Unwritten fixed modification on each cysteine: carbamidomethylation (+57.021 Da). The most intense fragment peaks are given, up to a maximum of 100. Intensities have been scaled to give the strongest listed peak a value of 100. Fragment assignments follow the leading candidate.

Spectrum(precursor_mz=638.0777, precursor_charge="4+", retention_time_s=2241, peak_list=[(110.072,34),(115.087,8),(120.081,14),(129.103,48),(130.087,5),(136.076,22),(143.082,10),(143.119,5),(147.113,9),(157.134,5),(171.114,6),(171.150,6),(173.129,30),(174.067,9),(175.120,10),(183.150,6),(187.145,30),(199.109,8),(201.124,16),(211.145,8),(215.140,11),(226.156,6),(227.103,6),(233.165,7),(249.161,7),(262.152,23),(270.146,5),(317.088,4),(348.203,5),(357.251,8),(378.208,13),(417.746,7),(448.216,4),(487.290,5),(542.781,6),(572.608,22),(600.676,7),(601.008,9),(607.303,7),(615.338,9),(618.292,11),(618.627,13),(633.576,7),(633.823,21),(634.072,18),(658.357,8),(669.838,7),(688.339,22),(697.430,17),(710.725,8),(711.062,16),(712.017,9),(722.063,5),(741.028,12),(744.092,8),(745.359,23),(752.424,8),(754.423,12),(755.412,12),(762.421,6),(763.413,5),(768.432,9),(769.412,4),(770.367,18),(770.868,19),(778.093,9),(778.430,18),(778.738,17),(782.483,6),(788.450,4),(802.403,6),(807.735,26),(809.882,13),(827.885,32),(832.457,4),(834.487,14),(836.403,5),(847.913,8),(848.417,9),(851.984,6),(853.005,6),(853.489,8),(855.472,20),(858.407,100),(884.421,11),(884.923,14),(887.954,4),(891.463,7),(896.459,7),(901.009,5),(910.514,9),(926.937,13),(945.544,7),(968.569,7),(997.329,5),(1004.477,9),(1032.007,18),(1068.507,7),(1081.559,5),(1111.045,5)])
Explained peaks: 175.12 [y1 +R], 262.15 [y2 +S], 542.78 [y9^2], 607.30 [y10^2 +E], 448.22 [y11^3 +E], 745.36 [y12^2 +F], 809.88 [y13^2 +E], 858.41 [y14^2 +P], 572.61 [y14^3], 926.94 [y15^2 +H], 618.29 [y15^3], 1032.01 [y17^2 +PL], 688.34 [y17^3], 712.02 [y18^3 +A], 1111.05 [y19^2 +S], 741.03 [y19^3], 807.74 [y21^3 +SL], 487.29 [b5], 697.43 [b7 +PL], 834.49 [b8 +H], 417.75 [b8^2], 199.11 [b2-17], 633.58 [p-18^4], 633.82 [p-17^4], 348.20 [int. PLH], 110.07 [H immonium], 120.08 [F immonium], 136.08 [Y immonium], 618.63 [y15^3 iso1], 634.07 [p-17^4 iso1]
Rank 1: KSLSAPLHPEFEEVYRFGAESR [very high]
PTMs: none; Formula: C115H173N31O35; Mass error: +4.2 ppm; Backbone bonds with an ion: 13 of 21; Protein match: Coiled-coil domain-containing protein 92 (CCDC92, Q53HC0); Taxon: Homo sapiens; Order not fixed by the main ion series: S2-L3, P6-L7, V14-E20

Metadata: Derived from Homo sapiens. The digestion used trypsin. The method of fragmentation was HCD.